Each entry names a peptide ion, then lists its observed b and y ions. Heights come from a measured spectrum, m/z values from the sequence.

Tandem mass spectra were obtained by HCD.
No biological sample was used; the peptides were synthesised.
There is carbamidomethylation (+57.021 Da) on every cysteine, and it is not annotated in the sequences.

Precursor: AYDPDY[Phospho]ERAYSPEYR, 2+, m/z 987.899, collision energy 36
[175.119, 230] y1 / [235.108, 50] b2 / [338.182, 470] y2 / [350.135, 20] b3 / [521.259, 100] y8++ / [564.278, 130] y4 /
[585.781, 30] y9++ / [651.310, 100] y5 / [707.295, 300] y10++ / [764.809, 60] y11++ / [813.335, 999] y12++ / [814.373, 100] y6 /
[870.849, 20] y13++ / [885.410, 140] y7

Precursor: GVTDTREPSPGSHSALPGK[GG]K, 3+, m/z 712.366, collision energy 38
[147.113, 110] y1 / [157.097, 90] b2 / [258.145, 20] b3 / [272.166, 10] y4++ / [389.251, 140] y2 / [446.272, 120] y3 /
[474.219, 20] b5 / [476.272, 30] y8++ / [543.325, 999] y4 / [596.825, 70] y11++ / [630.321, 80] b6 / [656.409, 130] y5 /
[661.310, 110] b13++ / [704.826, 150] b14++ / [727.446, 110] y6 / [740.345, 150] b15++ / [759.363, 120] b7 / [796.887, 80] b16++ /
[814.478, 210] y7 / [856.416, 20] b8 / [873.924, 20] b18++ / [881.963, 40] y16++ / [943.448, 230] b9 / [951.537, 40] y8 /
[990.001, 40] y18++ / [1095.591, 30] y10 / [1097.522, 80] b11 / [1184.554, 250] b12 / [1408.645, 30] b14 / [1592.766, 20] b16

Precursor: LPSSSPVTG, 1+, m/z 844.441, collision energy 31
[177.087, 40] y2 / [298.176, 150] b3 / [373.208, 999] y4 / [385.208, 110] b4 / [460.240, 210] y5 / [472.240, 809] b5 /
[547.272, 40] y6 / [569.293, 70] b6 / [634.304, 40] y7 / [668.361, 549] b7 / [731.357, 310] y8 / [769.409, 250] b8

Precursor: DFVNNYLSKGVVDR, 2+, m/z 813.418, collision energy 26
[175.119, 220] y1 / [263.103, 999] b2 / [290.146, 300] y2 / [362.171, 400] b3 / [389.214, 430] y3 / [476.214, 400] b4 /
[488.283, 130] y4 / [545.304, 899] y5 / [575.814, 120] y10++ / [632.836, 470] y11++ / [682.370, 360] y12++ / [755.904, 100] y13++ /
[1081.531, 80] b9 / [1138.553, 20] b10 / [1150.621, 559] y10 / [1237.621, 80] b11 / [1264.664, 669] y11 / [1336.690, 50] b12 /
[1363.733, 70] y12 / [1451.717, 30] b13

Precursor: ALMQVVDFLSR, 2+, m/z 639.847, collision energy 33
[175.119, 60] y1 / [185.128, 440] b2 / [262.151, 100] y2 / [316.169, 110] b3 / [368.703, 20] y6++ / [375.235, 80] y3 /
[444.228, 110] b4 / [482.267, 20] y8++ / [522.303, 420] y4 / [543.296, 70] b5 / [547.787, 30] y9++ / [637.330, 420] y5 /
[736.399, 999] y6 / [835.467, 889] y7 / [963.526, 480] y8 / [1094.566, 300] y9

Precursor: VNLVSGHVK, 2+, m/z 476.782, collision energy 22
[147.113, 60] y1 / [214.119, 999] b2 / [246.181, 50] y2 / [327.203, 529] b3 / [370.227, 110] y7++ / [383.240, 20] y3 /
[426.271, 120] b4 / [427.248, 360] y8++ / [440.262, 120] y4 / [513.303, 20] b5 / [527.294, 779] y5 / [626.362, 689] y6 /
[707.383, 30] b7 / [739.446, 629] y7 / [806.452, 40] b8 / [853.489, 130] y8

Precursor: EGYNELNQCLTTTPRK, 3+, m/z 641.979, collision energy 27
[147.113, 190] y1 / [187.071, 95] b2 / [352.208, 95] y6++ / [400.267, 238] y3 / [408.751, 48] y7++ / [488.766, 95] y8++ /
[501.314, 143] y4 / [552.795, 95] y9++ / [593.220, 48] b5 / [602.362, 238] y5 / [609.817, 714] y10++ / [666.359, 999] y11++ /
[703.410, 428] y6 / [730.880, 428] y12++ / [787.901, 523] y13++ / [816.494, 190] y7 / [897.944, 95] y15++ / [976.524, 143] y8 /
[1104.583, 48] y9

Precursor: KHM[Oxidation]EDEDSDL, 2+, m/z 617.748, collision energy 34
[132.102, 519] y1 / [247.129, 589] y2 / [266.161, 220] b2 / [329.137, 140] b5++ / [334.161, 70] y3 / [393.658, 150] b6++ /
[413.197, 110] b3 / [449.188, 30] y4 / [451.171, 639] b7++ / [494.687, 320] b8++ / [542.239, 100] b4 / [552.201, 999] b9++ /
[657.266, 190] b5 / [786.309, 200] b6 / [901.336, 290] b7 / [988.368, 190] b8 / [1103.395, 370] b9